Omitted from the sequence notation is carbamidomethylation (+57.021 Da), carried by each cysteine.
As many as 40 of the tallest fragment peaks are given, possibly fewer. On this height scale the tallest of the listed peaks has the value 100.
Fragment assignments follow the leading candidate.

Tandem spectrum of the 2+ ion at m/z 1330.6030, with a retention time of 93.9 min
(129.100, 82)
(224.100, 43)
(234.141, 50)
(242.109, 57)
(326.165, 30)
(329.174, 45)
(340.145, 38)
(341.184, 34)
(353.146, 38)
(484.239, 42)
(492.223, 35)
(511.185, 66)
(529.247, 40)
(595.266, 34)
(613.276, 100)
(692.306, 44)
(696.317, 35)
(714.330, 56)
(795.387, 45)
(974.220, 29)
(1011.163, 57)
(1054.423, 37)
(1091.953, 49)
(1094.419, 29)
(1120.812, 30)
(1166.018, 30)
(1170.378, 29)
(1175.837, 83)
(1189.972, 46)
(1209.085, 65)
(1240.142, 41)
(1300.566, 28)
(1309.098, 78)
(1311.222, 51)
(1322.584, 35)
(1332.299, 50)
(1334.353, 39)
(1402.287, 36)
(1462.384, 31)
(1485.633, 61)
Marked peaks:
129.100	y1-18
224.100	b2-18
234.141	y2
242.109	b2
353.146	b3-18
484.239	b4
595.266	b5-18
613.276	b5
696.317	b6-18
714.330	b6
795.387	b7-18
1485.633	y13
Leading candidate: [+43.0058]-PTELETVQFSFSDVTGHEYTDSK (toss-up, 40%); alternatively something unlisted (toss-up, 60%)

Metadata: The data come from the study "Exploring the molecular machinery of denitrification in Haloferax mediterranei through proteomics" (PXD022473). Sample species: Haloferax mediterranei ATCC 33500. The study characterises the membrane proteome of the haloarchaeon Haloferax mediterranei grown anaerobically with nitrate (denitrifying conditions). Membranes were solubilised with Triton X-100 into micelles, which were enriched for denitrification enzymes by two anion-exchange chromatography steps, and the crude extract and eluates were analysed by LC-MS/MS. Experimental condition: strain: R-4 (ATCC 33500); material: membrane fraction (detergent micelles); genotype: wild type; treatment: anaerobic with 50 mM nitrate (denitrifying); time: 6 days anaerobic incubation; medium: 20% salt water with 0.5% yeast extract; extract: Triton X-100 solubilised membrane proteins; method: reversed-phase peptide LC, positive ESI QTOF, Auto MS/MS. The enzyme used for digestion was trypsin. The data were collected using CID fragmentation.